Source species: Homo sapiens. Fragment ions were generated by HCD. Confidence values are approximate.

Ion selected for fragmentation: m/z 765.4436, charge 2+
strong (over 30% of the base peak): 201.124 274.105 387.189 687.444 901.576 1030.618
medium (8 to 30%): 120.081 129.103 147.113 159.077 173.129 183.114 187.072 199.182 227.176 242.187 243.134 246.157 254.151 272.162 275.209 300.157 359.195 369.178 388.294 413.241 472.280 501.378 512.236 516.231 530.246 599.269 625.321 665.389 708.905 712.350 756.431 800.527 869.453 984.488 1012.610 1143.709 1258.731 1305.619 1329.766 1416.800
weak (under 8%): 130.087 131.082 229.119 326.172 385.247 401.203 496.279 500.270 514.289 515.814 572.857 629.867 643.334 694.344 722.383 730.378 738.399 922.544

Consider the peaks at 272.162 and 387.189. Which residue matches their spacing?
Subtraction gives 115.027, which matches the residue mass of aspartate (D) (115.027).

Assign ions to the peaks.
ion	m/z
y1	147.113
y2	275.209
y3	388.294
y4	501.378
y6	687.444
y7	800.527
y8	901.576
y9	1030.618
y9++	515.814
y10	1143.709
y11	1258.731
y11++	629.867
y12	1329.766
y12++	665.389
y13	1416.800
y13++	708.905
b2	201.124
b3	272.162
b4	387.189
b5	500.270
y1-H2O	129.103
y1-NH3	130.087
y9-H2O	1012.610
b2-H2O	183.114
b3-H2O	254.151
b4-H2O	369.178
b7-H2O	712.350
a2	173.129
a4	359.195
a5	472.280
internal SA-CO	131.082
internal SA	159.077
internal AD	187.072
internal IL-CO	199.182
internal IL	227.176
internal DI	229.119
internal LK	242.187
internal IE	243.134
internal SAD	274.105
internal ADI	300.157
internal ETIG	401.203
internal IGEI	413.241

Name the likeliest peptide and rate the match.
1) ISADIETIGEILKK	0.99

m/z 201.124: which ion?
At m/z 201.124: b2, corresponding to the first 2 residues (IS), charge 1+.

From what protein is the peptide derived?
Heterogeneous nuclear ribonucleoprotein K (HNRNPK, P61978), residues 90 to 103.

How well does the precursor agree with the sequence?
m/z (calc) = 765.4429; error = +0.9 ppm.

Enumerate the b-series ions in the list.
b2, b3, b4 and b5.